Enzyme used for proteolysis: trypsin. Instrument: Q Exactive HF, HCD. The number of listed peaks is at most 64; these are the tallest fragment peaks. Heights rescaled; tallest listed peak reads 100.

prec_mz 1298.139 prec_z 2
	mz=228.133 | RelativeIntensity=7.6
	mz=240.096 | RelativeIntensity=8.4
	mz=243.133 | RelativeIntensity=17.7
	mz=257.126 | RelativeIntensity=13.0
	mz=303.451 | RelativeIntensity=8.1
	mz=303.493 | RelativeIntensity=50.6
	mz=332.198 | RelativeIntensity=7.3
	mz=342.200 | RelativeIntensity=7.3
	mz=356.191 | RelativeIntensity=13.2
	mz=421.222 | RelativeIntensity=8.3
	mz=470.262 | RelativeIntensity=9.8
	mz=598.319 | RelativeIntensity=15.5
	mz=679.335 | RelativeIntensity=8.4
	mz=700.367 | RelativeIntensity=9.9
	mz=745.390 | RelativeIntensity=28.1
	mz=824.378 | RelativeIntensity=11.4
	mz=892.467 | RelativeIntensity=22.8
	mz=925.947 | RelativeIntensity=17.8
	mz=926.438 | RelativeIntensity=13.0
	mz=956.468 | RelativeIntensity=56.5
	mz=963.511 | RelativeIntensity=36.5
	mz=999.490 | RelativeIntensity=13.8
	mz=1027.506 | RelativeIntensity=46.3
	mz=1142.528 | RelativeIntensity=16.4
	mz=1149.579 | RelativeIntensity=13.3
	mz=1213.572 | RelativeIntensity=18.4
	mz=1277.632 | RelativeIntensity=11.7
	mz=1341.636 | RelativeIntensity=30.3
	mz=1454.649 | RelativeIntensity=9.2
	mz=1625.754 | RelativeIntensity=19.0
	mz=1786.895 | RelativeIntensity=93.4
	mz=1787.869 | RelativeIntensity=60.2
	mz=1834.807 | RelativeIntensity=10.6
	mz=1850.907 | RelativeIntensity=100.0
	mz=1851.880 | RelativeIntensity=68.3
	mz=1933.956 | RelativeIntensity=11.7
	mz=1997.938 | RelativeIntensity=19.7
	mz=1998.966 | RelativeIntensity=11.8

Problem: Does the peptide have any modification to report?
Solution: Yes. On the peptide: oxidation on M20.

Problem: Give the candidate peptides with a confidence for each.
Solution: LEVQQFPQGNIQADAPYQFM[Oxidation]VR
Confidence: 99%

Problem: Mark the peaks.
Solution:
| m/z | ion |
|---|---|
| 1850.907 | y16 |
| 1786.895 | y16-CH4SO |
| 956.468 | y7 |
| 1027.506 | b9 |
| 963.511 | y8-CH4SO |
| 1341.636 | y11 |
| 745.390 | b6 |
| 892.467 | y7-CH4SO |
| 1997.938 | y17 |
| 1625.754 | y14 |
| 1213.572 | y10 |
| 925.947 | y16++ |
| 243.133 | b2 |
| 1142.528 | y9 |
| 598.319 | b5 |
| 999.490 | y17++ |
| 356.191 | int(VQQ) |
| 257.126 | int(QQ) |
| 1277.632 | y11-CH4SO |
| 1933.956 | y17-CH4SO |
| 470.262 | b4 |
| 679.335 | y5-NH3 |
| 421.222 | y3 |
| 228.133 | int(VQ) |
| 342.200 | b3 |

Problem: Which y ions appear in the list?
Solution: y3, y7, y9, y10, y11, y14, y16 and y17.